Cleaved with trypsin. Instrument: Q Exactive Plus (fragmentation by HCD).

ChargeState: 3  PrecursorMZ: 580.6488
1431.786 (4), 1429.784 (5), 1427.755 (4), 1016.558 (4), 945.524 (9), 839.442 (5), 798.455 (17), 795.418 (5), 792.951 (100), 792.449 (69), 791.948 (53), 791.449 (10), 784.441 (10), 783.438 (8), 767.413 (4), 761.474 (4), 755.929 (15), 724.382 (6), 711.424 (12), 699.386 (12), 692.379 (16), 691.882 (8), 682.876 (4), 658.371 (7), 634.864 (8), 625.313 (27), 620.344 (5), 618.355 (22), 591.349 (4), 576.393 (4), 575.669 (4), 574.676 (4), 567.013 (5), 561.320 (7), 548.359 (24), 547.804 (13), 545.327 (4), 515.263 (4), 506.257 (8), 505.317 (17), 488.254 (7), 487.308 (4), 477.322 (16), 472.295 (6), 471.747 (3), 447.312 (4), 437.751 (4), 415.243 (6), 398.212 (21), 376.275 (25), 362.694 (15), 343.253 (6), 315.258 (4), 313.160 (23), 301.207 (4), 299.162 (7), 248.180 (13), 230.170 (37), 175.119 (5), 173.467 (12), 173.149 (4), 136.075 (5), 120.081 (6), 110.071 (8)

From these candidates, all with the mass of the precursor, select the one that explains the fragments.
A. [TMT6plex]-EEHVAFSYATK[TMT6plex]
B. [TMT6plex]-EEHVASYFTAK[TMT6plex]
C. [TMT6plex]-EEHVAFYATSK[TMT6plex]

Choose A, [TMT6plex]-EEHVAFSYATK[TMT6plex]. Series b and y, matched ions: 16 for A, 12 for B and 12 for C.

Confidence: very strong
Matched peaks: {"intact tag": 230.170, "b3": 625.313, "y1": 376.275, "y3": 548.359, "b3++": 313.160, "b5++": 398.212, "y5": 798.455, "y2": 477.322, "b4++": 362.694, "y4": 711.424, "y6": 945.524, "b7-H2O++": 506.257, "imm. H": 110.071, "b2": 488.254, "imm. F": 120.081, "b4": 724.382, "imm. Y": 136.075, "b5": 795.418, "b7++": 515.263, "y7": 1016.558, "b6++": 471.747}